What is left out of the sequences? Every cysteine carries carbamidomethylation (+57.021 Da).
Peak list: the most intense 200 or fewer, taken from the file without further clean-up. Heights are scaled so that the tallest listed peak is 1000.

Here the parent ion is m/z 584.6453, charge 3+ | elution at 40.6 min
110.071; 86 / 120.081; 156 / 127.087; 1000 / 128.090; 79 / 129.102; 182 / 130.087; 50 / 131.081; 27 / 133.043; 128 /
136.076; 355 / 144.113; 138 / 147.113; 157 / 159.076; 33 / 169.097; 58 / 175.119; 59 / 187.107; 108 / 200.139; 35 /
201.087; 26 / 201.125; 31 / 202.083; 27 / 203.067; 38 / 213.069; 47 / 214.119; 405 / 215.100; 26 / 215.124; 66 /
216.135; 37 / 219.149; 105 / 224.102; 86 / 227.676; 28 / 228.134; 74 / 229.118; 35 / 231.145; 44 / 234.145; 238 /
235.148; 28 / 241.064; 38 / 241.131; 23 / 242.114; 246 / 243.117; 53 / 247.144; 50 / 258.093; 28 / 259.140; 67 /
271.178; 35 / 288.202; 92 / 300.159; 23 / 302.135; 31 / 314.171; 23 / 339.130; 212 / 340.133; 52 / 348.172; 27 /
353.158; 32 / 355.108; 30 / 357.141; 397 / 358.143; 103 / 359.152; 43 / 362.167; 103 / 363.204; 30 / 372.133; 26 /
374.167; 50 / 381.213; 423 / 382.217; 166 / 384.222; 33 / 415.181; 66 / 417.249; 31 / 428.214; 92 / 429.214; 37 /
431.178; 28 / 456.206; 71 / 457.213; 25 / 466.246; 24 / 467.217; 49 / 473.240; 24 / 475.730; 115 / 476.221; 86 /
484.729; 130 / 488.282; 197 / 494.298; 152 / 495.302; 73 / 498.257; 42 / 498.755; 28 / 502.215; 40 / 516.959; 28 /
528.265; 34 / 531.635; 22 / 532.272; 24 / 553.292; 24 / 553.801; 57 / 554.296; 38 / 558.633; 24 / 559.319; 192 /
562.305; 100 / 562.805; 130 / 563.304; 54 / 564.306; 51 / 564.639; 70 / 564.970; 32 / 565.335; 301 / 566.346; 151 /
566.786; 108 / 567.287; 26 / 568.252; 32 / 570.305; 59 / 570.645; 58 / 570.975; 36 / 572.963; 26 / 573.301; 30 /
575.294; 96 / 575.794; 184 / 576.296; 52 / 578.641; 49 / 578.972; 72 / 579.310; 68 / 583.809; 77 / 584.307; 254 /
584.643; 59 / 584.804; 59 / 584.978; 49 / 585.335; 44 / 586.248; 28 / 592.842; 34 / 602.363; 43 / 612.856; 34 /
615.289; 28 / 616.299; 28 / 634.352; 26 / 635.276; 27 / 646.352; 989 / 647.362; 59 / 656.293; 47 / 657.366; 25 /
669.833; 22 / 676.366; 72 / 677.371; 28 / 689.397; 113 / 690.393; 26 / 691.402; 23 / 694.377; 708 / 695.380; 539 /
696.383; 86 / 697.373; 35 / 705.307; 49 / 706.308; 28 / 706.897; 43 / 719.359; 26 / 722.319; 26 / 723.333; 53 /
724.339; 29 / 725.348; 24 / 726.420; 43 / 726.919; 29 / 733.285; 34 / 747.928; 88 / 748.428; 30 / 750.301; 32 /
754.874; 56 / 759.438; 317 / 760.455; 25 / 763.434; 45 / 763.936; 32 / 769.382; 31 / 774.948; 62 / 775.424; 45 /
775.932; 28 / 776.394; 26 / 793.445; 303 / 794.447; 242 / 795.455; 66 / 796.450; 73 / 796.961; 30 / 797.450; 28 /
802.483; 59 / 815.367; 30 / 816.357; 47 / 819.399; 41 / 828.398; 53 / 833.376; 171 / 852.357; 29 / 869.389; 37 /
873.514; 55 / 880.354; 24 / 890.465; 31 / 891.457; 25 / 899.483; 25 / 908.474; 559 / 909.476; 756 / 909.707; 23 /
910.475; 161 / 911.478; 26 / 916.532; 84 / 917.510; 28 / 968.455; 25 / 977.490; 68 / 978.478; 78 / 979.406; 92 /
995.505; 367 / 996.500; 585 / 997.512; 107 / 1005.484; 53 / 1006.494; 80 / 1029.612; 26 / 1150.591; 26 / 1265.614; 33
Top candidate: CPNLTHLNLSGNK(+43.01)IK
Confidence: 40%
Could also be: another sequence or form (confidence 60%)
Measured neutral mass: 1750.914 Da
Assignments: 110.071 -> immonium H; 129.102 -> y1-H2O; 130.087 -> y1-NH3; 133.043 -> a1; 147.113 -> y1; 258.093 -> b2; 353.158 -> b6-H2O(2+); 355.108 -> b3-NH3; 362.167 -> b6(2+); 372.133 -> b3; 467.217 -> b8-NH3(2+); 475.730 -> b8(2+); 532.272 -> b9(2+); 566.786 -> b10-H2O(2+); 567.287 -> b10-H2O(2+) M+1; 568.252 -> b5-H2O; 575.794 -> b10(2+); 576.296 -> b10(2+) M+1; 578.641 -> precursor-H2O(3+); 578.972 -> precursor-NH3(3+); 579.310 -> precursor-NH3(3+) M+1; 602.363 -> y5; 634.352 -> y11(2+); 689.397 -> y6; 705.307 -> b6-H2O; 706.308 -> b6-H2O M+1; 723.333 -> b6; 724.339 -> b6 M+1; 725.348 -> b6 M+2; 747.928 -> y13(2+); 748.428 -> y13(2+) M+1; 796.450 -> y14(2+); 802.483 -> y7; 819.399 -> b7-NH3; 899.483 -> y8-NH3; 916.532 -> y8; 1029.612 -> y9; 1150.591 -> b10

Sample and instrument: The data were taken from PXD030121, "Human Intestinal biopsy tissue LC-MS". The sample was obtained from Homo sapiens. Experimental condition: material: colon biopsy tissue; clinical group: severe ulcerative colitis; treatment: none (no infliximab history). Digestion enzyme: trypsin. Data were collected with HCD fragmentation on Orbitrap Exploris 480.